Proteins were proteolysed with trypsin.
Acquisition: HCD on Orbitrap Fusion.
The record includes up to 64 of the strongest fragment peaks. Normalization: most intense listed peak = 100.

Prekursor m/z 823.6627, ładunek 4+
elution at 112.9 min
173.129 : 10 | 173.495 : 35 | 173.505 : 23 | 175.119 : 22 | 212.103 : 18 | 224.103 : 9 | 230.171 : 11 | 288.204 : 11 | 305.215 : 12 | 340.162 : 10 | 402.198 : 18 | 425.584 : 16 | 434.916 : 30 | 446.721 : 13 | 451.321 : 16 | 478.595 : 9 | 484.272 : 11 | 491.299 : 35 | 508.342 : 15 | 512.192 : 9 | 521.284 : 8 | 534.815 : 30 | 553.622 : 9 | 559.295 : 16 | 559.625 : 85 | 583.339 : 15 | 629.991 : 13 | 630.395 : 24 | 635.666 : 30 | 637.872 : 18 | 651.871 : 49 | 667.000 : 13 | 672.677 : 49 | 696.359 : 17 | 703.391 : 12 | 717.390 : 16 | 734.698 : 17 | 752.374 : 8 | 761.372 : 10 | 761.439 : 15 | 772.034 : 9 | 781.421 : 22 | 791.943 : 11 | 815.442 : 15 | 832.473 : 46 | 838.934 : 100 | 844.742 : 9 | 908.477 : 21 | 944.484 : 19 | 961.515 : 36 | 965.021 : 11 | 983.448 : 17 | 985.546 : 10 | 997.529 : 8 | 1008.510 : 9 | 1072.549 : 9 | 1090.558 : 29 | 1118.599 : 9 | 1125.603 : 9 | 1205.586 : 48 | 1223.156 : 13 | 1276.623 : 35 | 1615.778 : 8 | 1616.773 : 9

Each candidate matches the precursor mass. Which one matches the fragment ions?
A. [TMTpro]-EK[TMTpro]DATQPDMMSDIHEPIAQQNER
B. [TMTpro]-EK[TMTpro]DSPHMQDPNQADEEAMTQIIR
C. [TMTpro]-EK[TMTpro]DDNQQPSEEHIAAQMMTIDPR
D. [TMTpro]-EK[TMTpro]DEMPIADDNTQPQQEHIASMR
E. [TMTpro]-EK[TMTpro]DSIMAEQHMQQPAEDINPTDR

[TMTpro]-EK[TMTpro]DSPHMQDPNQADEEAMTQIIR (B).

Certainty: 99%
Labelled peaks: 838.934 b9 2+, 559.625 b9 3+, 651.871 b6 2+, 672.677 b12 3+, 1205.586 y10, 832.473 y7, 961.515 y8, 491.299 b3 2+, 1276.623 y11, 434.916 b6 3+, 534.815 b4 2+, 1090.558 y9, 630.395 y5, 781.421 b8 2+, 175.119 y1, 944.484 b11 2+, 212.103 internal PN, 696.359 b13 3+, 734.698 b14 3+, 717.390 b7 2+, 583.339 b5 2+, 815.442 y7-NH3, 761.439 y6, 629.991 b11 3+, 305.215 whole tag, 288.204 y2, 340.162 internal PNQ, 512.192 internal HMQD, 478.595 b7 3+, 1072.549 y9-H2O, 1616.773 y14 isotope, 1008.510 b12 2+, 521.284 b8 3+, 1615.778 y14